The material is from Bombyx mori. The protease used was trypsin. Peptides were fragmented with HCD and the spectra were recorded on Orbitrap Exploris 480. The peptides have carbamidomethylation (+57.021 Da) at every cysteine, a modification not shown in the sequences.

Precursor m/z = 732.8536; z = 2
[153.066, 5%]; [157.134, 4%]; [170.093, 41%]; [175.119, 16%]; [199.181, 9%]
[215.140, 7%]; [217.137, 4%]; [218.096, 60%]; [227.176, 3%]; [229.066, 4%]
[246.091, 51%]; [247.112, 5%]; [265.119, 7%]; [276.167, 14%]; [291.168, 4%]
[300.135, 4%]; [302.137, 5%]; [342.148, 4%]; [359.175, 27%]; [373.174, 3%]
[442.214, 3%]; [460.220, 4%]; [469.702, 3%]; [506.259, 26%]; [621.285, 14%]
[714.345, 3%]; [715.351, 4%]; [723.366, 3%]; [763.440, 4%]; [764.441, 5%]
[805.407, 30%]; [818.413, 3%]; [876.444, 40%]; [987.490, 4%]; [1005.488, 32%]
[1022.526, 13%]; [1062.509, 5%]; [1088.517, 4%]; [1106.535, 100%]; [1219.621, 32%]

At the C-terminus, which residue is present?
Arginine [R].

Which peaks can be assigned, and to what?
175.119 y1+; 276.167 y2+; 506.259 y4+; 621.285 y5+; 805.407 y7+; 876.444 y8+; 1005.488 y9+; 1106.535 y10+; 1219.621 y11+; 246.091 b2+; 359.175 b3+; 460.220 b4+; 1088.517 y10-H2O+; 229.066 b2-NH3+; 342.148 b3-NH3+; 442.214 b4-H2O+; 218.096 a2+; 215.140 int IT; 302.137 int TEA; 373.174 int TEAA

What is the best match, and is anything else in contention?
NMITEAAIDTETR [secure]

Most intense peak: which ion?
m/z 1106.535 is y10+: the last 10 residues (TEAAIDTETR), charge 1+.

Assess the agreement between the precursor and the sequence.
The calculated m/z is 732.8536, so the error is 0.0 ppm.

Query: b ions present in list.
b2, b3 and b4.